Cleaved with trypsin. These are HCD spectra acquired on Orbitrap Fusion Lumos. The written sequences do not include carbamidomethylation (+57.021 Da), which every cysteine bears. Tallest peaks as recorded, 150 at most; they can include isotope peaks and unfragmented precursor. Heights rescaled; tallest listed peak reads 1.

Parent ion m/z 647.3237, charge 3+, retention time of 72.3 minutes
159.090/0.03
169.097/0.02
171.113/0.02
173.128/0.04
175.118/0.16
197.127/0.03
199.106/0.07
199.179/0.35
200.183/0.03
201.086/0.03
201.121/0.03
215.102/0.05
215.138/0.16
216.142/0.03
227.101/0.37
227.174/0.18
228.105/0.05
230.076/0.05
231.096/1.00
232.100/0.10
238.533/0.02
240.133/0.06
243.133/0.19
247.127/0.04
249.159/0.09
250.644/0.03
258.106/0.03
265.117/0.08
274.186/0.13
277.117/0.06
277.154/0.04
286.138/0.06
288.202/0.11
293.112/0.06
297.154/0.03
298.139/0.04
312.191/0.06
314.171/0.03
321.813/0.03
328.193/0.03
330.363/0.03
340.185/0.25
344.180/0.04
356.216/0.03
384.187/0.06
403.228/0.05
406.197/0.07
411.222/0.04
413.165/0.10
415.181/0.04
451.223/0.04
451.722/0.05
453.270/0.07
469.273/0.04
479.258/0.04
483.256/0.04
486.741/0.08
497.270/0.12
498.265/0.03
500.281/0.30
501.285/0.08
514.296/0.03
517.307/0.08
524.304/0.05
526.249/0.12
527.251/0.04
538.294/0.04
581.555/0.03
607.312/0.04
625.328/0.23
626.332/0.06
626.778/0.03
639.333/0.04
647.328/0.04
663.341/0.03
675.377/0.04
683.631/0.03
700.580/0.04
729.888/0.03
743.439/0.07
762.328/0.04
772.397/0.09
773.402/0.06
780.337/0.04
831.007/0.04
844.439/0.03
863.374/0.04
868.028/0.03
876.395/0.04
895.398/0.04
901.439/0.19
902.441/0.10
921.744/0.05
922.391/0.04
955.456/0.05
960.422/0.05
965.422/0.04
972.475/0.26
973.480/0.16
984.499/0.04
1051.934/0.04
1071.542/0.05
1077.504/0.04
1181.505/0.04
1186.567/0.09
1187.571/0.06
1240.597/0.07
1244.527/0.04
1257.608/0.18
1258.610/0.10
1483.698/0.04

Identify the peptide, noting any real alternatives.
- SPAGAIQFEAVDAPEIIPD: almost certain

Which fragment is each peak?
m/z 231.096: y2
m/z 232.100: y2 M+1
m/z 286.138: internal-AVD
m/z 297.154: internal-PAGA
m/z 298.139: internal-APE
m/z 340.185: internal-PEI
m/z 344.180: y3
m/z 356.216: internal-EII
m/z 384.187: b5
m/z 411.222: internal-APEI
m/z 413.165: internal-DAPE
m/z 415.181: internal-EAVD
m/z 453.270: internal-PEII
m/z 469.273: a6
m/z 479.258: b6-H2O
m/z 497.270: b6
m/z 538.294: internal-PAGAIQ
m/z 607.312: b7-H2O
m/z 625.328: b7
m/z 626.332: b7 M+1
m/z 647.328: parent+++
m/z 772.397: b8
m/z 773.402: b8 M+1
m/z 901.439: b9
m/z 902.441: b9 M+1
m/z 955.456: b10-NH3
m/z 972.475: b10
m/z 973.480: b10 M+1
m/z 1071.542: b11
m/z 1186.567: b12
m/z 1187.571: b12 M+1
m/z 1257.608: b13
m/z 1258.610: b13 M+1
m/z 1483.698: b15